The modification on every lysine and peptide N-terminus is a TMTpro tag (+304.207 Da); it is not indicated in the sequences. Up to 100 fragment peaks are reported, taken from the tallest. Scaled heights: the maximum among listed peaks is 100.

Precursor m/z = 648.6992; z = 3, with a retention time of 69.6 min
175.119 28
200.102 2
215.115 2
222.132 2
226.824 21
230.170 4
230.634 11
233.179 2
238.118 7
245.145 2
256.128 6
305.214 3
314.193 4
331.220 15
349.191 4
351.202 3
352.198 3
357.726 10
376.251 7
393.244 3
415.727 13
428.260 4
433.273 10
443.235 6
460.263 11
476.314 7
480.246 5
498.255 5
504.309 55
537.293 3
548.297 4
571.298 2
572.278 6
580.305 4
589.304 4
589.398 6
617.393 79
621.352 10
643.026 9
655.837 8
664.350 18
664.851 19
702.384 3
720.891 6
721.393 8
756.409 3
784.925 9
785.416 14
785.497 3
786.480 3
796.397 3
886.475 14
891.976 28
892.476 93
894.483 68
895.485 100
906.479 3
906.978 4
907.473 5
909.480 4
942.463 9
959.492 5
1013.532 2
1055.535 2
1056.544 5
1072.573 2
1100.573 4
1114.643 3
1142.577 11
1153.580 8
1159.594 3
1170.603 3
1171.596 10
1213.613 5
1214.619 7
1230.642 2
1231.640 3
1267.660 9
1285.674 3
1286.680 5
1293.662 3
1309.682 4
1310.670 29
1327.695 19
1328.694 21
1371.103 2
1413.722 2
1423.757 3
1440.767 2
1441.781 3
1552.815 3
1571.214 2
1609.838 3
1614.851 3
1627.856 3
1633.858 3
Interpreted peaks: 617.393 [b4], 504.309 [b3], 1310.670 [y11-NH3], 175.119 [y1], 1328.694 [y11 M+1], 1327.695 [y11], 664.851 [y11++ M+1], 664.350 [y11++], 331.220 [y2], 415.727 [y6++], 460.263 [y3], 1142.577 [y9-NH3], 230.634 [y3++], 433.273 [b2], 942.463 [y7-NH3], 784.925 [y14++], 643.026 [prec-NH3+++], 655.837 [y11-NH3++], 721.393 [y12++ M+1], 238.118 [internal PAS-H2O], 376.251 [b1], 476.314 [a3], 1214.619 [y10-NH3 M+1], 256.128 [internal PAS], 443.235 [y3-NH3], 572.278 [y4-NH3], 589.398 [a4], 720.891 [y12++], 480.246 [y7++], 959.492 [y7], 498.255 [internal PASLE], 1213.613 [y10-NH3], 1309.682 [y11-H2O], 580.305 [y9++], 314.193 [y2-NH3], 589.304 [y4], 305.214 [tag ion], 1114.643 [b9], 702.384 [y5], 756.409 [y13++], 1423.757 [y12-NH3], 1159.594 [y9], 1441.781 [y12 M+1], 1231.640 [y10 M+1], 1230.642 [y10], 1072.573 [y8], 571.298 [y4-H2O], 1440.767 [y12]
Assignment: AGALPASLEQLEERR
How sure: very high
Mods: only the fixed ones
Monoisotopic mass: 1943.0761 Da
Source protein: Protein translocase subunit SecD (secD, Q6MKZ2)
Residues: 376-390
Residues the ladder does not order: none

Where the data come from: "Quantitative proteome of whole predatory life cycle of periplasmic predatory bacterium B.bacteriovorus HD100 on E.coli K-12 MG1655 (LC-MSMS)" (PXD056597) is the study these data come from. Derived from Bdellovibrio bacteriovorus HD100. Experimental condition: strain: HD100 and K-12 MG1655; material: cell pellet; genotype: wild type; medium: Ca/HEPES buffer. Proteins were subjected to digestion with trypsin. Acquisition was done on Orbitrap Fusion Lumos.